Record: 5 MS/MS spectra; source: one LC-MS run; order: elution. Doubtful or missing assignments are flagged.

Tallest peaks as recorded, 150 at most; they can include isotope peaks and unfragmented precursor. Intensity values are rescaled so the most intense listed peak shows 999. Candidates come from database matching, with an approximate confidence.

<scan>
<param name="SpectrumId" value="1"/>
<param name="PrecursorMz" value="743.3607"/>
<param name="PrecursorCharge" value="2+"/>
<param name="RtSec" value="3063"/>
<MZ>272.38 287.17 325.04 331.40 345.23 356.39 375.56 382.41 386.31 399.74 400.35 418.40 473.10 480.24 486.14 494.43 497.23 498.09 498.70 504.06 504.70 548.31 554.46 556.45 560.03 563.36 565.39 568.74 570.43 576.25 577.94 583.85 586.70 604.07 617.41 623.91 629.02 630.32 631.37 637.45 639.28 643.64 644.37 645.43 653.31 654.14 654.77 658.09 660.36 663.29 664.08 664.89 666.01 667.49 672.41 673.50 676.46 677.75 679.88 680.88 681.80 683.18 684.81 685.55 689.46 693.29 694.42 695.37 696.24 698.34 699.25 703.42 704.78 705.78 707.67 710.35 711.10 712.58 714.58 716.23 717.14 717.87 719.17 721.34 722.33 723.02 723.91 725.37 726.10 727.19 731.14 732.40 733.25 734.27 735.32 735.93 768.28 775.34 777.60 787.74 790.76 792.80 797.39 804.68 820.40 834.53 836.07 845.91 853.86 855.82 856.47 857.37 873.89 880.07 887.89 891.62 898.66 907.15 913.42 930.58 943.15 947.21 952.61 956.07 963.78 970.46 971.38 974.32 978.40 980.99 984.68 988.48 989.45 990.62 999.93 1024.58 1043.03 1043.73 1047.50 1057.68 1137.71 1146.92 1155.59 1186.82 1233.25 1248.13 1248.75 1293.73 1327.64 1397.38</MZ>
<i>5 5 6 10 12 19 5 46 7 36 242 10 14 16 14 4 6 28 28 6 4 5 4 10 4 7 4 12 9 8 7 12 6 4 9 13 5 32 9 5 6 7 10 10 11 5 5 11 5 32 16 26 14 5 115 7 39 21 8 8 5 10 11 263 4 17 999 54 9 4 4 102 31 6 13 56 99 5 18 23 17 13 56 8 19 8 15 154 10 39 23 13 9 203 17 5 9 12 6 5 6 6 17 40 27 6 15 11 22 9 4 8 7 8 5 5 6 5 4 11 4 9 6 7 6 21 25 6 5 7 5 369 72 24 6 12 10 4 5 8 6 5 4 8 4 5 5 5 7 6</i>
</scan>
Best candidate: [TMT6plex]-TS[Phospho]PSSSPASLSR (40%)
Assigned peaks:
mz,ion
400.35,b2-98
498.09,b2
630.32,y6
631.37,y6+i
694.42,p-98^2
734.27,p-18^2
970.46,y10-18
971.38,y10-17
988.48,y10
989.45,y10+i

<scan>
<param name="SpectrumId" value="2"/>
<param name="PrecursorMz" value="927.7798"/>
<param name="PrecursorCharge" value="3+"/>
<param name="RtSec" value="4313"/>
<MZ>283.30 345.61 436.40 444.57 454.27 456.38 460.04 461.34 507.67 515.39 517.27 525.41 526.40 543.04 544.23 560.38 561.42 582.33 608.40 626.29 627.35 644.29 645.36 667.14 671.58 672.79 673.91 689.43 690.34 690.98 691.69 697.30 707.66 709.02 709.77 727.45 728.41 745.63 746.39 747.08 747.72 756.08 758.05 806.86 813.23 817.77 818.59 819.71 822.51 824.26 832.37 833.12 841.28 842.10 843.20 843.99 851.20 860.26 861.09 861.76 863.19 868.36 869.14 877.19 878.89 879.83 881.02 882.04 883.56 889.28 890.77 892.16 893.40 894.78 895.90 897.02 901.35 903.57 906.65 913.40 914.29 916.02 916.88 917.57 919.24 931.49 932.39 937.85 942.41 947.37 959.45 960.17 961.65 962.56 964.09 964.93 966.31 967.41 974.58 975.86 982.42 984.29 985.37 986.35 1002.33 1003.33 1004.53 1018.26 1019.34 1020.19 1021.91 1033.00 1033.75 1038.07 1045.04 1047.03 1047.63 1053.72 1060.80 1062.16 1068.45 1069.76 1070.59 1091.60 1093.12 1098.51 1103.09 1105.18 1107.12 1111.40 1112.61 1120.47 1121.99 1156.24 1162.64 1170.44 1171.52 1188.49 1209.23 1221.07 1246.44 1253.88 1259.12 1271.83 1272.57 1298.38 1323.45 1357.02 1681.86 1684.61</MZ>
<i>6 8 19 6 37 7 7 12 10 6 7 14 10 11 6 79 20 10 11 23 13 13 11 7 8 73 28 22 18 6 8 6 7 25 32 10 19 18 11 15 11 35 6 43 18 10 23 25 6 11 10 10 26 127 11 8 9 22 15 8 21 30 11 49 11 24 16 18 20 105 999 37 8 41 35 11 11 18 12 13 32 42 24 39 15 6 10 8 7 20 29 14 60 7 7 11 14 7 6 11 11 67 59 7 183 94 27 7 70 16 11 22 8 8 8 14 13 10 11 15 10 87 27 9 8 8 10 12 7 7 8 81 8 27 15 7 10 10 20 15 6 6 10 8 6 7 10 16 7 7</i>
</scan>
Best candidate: unknown

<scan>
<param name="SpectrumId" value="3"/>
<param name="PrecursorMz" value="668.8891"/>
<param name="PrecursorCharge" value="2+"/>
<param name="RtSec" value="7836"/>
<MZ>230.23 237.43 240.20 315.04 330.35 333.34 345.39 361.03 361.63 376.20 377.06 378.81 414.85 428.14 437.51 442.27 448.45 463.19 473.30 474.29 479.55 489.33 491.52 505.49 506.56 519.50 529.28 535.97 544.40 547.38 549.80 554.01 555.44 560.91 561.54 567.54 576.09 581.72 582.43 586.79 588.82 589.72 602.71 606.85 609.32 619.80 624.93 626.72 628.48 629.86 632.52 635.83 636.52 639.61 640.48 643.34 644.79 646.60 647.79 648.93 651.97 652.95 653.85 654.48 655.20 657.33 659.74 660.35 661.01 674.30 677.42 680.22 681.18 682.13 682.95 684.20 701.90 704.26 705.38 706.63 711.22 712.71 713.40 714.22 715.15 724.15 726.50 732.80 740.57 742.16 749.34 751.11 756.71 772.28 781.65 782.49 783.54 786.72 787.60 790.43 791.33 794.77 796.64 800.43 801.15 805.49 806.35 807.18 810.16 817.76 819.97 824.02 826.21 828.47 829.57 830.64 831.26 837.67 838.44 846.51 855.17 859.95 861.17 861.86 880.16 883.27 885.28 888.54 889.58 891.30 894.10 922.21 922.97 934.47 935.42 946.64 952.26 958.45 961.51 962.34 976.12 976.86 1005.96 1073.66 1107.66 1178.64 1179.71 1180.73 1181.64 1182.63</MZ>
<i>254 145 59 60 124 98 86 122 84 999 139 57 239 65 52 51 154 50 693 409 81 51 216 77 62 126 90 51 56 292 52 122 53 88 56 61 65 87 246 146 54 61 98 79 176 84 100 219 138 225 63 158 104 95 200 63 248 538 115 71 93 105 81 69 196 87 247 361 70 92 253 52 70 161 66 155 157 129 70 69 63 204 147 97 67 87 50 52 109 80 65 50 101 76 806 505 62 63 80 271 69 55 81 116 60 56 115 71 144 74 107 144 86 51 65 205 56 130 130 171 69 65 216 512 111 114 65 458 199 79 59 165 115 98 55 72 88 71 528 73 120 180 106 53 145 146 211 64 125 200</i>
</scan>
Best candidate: [TMT6plex]-MSVIWDK[TMT6plex] (90%)
Assigned peaks:
mz,ion
333.34,a1
361.03,b1
376.20,y1
377.06,y1+i
448.45,b2
473.30,y2-18
529.28,b3-18
547.38,b3
677.42,y3
790.43,y4
791.33,y4+i
828.47,b5-18
846.51,b5
961.51,b6
962.34,b6+i

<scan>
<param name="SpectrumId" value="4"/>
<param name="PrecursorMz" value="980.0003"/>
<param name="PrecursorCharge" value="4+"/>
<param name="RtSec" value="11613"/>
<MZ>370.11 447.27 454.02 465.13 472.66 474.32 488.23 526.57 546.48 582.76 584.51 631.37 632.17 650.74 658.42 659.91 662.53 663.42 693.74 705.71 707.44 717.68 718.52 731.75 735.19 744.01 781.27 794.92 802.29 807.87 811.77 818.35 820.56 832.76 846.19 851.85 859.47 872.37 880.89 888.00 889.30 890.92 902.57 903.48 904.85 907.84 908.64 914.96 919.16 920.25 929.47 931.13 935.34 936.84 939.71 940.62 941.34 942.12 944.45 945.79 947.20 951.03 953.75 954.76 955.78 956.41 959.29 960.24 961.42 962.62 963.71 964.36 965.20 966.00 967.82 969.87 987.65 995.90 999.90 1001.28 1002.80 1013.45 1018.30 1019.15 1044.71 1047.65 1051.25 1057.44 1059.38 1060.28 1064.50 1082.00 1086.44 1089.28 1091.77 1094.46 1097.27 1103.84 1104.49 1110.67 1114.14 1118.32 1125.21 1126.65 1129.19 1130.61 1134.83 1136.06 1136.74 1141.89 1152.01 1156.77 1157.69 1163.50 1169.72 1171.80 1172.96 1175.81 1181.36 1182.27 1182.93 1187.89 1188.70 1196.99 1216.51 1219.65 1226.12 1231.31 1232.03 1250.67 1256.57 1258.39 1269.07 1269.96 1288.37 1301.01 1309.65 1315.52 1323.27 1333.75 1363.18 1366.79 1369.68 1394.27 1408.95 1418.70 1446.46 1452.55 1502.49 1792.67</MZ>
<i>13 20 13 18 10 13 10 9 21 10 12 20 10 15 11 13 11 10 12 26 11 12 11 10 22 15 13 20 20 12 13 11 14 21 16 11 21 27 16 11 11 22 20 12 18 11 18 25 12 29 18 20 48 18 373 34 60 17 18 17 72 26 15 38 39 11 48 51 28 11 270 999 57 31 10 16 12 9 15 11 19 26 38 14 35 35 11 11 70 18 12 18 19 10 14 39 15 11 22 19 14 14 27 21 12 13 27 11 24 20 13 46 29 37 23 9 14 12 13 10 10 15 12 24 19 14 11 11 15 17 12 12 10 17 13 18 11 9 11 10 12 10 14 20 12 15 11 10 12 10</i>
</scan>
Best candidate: none found

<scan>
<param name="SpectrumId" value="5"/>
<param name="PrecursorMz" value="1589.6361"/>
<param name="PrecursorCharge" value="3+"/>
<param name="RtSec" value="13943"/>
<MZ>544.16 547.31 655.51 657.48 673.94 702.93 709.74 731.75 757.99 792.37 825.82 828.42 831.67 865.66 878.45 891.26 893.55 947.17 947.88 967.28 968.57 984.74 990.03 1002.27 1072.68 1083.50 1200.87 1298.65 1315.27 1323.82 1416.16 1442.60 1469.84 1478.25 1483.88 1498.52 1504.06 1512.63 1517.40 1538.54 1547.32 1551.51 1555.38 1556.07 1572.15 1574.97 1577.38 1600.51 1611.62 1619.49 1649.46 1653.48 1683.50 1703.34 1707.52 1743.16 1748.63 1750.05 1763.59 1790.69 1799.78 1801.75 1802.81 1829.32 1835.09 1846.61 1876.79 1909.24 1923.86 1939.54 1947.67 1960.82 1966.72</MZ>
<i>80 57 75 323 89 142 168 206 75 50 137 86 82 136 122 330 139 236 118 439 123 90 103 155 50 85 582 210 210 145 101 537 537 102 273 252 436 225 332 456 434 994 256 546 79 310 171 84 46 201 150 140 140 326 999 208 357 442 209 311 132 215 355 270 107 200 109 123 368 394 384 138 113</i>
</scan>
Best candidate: no reliable match

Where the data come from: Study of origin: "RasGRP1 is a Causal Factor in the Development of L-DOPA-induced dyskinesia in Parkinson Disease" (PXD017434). Sample origin: Mus musculus. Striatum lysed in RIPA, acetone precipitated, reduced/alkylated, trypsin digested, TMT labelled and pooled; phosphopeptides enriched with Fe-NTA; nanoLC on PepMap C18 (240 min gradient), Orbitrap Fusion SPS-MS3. Sample details: material: striatum; treatment: L-DOPA; extract: phosphopeptide enrichment (Fe-NTA). Proteins were proteolysed with trypsin. The peptide ions were fragmented by CID; the mass spectrometer was Orbitrap Fusion. The fragment scans are low resolution (about ±0.5 m/z).